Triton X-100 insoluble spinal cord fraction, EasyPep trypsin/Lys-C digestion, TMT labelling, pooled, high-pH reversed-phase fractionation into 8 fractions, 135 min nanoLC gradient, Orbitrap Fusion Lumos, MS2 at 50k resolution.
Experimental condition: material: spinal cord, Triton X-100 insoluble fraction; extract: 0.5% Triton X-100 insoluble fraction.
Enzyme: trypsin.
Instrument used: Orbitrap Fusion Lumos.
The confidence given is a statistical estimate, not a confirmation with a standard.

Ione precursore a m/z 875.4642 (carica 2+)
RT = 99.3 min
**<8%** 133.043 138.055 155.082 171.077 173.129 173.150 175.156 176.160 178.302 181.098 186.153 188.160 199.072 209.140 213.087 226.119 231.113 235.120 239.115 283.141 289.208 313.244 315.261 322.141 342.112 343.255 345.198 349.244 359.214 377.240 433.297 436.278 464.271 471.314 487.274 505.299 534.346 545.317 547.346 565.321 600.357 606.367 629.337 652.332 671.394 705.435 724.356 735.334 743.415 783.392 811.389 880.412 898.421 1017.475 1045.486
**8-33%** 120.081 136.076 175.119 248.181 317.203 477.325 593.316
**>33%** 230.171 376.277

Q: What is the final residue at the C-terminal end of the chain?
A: Lysine (K)

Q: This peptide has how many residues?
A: Its length is 11 residues.

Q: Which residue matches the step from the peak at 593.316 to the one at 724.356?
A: Between the peaks lies a gap of 131.040, matching methionine (M), for which the residue mass is 131.040.

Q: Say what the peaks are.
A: imm F 120.081 | tag ion 230.171 | a1 289.208 | b1 317.203 | internal SSF 322.141 | y1 376.277 | a2 436.278 | b2 464.271 | y2 477.325 | a3 565.321 | b3 593.316 | y3 606.367 | y4 705.435 | b4 724.356 | a5 783.392 | b5 811.389 | b6-H2O 880.412 | b6 898.421 | b7 1045.486

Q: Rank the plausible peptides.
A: (tmt)-SFEMSSFVETK(tmt) [99%]

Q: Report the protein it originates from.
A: 1-phosphatidylinositol 4,5-bisphosphate phosphodiesterase beta-1 (Plcb1, Q9Z1B3), residues 564 to 574 (other genes whose proteins hold it: 1).